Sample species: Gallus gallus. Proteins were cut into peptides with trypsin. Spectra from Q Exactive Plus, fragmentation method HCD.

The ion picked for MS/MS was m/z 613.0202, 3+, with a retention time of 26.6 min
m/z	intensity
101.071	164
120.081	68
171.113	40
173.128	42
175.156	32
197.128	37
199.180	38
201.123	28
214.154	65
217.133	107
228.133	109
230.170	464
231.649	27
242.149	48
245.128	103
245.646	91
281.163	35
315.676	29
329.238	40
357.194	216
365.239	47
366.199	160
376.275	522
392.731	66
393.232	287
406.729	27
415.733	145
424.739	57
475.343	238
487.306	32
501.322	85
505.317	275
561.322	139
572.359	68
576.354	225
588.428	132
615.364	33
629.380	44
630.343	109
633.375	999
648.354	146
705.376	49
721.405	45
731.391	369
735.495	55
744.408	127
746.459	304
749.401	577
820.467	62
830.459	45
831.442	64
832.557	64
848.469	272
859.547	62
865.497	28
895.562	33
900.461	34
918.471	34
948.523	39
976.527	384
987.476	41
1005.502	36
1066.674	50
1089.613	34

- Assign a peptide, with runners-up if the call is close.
  [TMT6plex]-ASIAGDSSSPFIVK[TMT6plex]
Probability: 0.99
Other candidates: none

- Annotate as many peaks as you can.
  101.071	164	n/a
120.081	68	F immonium
171.113	40	n/a
173.128	42	n/a
175.156	32	n/a
197.128	37	n/a
199.180	38	n/a
201.123	28	n/a
214.154	65	n/a
217.133	107	n/a
228.133	109	n/a
230.170	464	tag ion
231.649	27	n/a
242.149	48	n/a
245.128	103	n/a
245.646	91	n/a
281.163	35	n/a
315.676	29	n/a
329.238	40	n/a
357.194	216	n/a
365.239	47	n/a
366.199	160	n/a
376.275	522	y(1)
392.731	66	n/a
393.232	287	n/a
406.729	27	n/a
415.733	145	n/a
424.739	57	n/a
475.343	238	y(2)
487.306	32	n/a
501.322	85	b(3)
505.317	275	n/a
561.322	139	n/a
572.359	68	b(4)
576.354	225	n/a
588.428	132	y(3)
615.364	33	n/a
629.380	44	b(5)
630.343	109	n/a
633.375	999	n/a
648.354	146	n/a
705.376	49	n/a
721.405	45	n/a
731.391	369	n/a
735.495	55	y(4)
744.408	127	b(6)
746.459	304	n/a
749.401	577	n/a
820.467	62	n/a
830.459	45	n/a
831.442	64	b(7)
832.557	64	n/a
848.469	272	n/a
859.547	62	n/a
865.497	28	n/a
895.562	33	n/a
900.461	34	b(8)-H2O
918.471	34	b(8)
948.523	39	n/a
976.527	384	n/a
987.476	41	n/a
1005.502	36	b(9)
1066.674	50	n/a
1089.613	34	n/a
Likely interfering peptide: [TMT6plex]-YPASTVQILGAEK[TMT6plex] (3+), giving y(2) 505.32, b(3) 561.32, y(3) 576.35, y(4) 633.38, b(4) 648.35, y(5) 746.46, b(5) 749.40, b(6) 848.47, y(6) 859.55, b(7) 976.53, b(8) 1089.61